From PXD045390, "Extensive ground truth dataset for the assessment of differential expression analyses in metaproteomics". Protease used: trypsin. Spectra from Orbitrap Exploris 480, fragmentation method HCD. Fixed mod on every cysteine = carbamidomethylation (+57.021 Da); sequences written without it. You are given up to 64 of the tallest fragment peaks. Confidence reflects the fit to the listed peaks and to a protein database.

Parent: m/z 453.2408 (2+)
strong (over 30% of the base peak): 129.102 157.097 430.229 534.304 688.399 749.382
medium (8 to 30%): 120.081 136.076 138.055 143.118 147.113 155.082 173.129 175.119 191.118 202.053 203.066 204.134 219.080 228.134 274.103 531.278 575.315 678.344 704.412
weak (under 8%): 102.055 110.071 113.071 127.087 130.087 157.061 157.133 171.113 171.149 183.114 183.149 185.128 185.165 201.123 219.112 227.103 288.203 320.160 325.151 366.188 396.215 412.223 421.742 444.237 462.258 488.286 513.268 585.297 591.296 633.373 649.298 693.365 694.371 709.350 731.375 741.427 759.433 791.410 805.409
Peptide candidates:
* GVAFTPEGK | very strong
PTMs: none
Chemical formula: C41H64N10O13
Share of listed intensity explained: 55%
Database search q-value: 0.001
Measured neutral mass: 904.467 Da
Order taken from the database: G1-V2, P6-E7
Ion assignments: 147.11 y1, 204.13 y2, 430.23 y4, 531.28 y5, 678.34 y6, 749.38 y7, 157.10 b2, 228.13 b3, 130.09 y1-NH3, 412.22 y4-H2O, 513.27 y5-H2O, 731.38 y7-H2O, 366.19 y7-H2O++, 129.10 a2, 444.24 prec-H2O++, 143.12 internal VA-CO, 171.11 internal VA, 191.12 internal AF-CO, 219.11 internal AF, 227.10 internal PE, 320.16 internal AFT, 102.06 imm. E, 120.08 imm. F